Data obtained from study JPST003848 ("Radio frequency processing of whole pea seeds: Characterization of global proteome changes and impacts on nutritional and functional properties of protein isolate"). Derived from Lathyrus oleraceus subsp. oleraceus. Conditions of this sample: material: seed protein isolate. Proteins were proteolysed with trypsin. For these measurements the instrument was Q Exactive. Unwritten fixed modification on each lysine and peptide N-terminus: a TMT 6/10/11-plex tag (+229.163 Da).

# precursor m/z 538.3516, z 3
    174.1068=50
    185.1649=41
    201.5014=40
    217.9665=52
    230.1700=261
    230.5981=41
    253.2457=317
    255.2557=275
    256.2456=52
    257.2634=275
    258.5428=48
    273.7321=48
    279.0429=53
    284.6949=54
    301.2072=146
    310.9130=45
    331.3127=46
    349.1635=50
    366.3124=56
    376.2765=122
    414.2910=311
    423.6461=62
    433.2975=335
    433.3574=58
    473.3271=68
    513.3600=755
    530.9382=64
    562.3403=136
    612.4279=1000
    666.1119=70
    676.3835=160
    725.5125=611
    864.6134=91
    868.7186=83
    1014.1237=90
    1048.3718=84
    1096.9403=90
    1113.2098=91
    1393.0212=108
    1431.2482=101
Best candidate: AIVVLLVNEGK
ID confidence: 99%
PTMs: only the fixed ones; Formula: C69[13C]8H135N15[15N]2O19; Monoisotopic mass: 1612.0329 Da; Error: +0.0 ppm; Share of listed intensity explained: 60%; Cleavages seen: 9 of 10; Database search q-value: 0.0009; Precursor neutral mass: 1612.033 Da; Order not fixed by the main ion series: L6-V7
Ion assignments:
m/z 230.17: tag ion
m/z 301.21: b1
m/z 376.28: y1
m/z 414.29: b2
m/z 433.30: y2
m/z 513.36: b3
m/z 562.34: y3
m/z 612.43: b4
m/z 676.38: y4
m/z 725.51: b5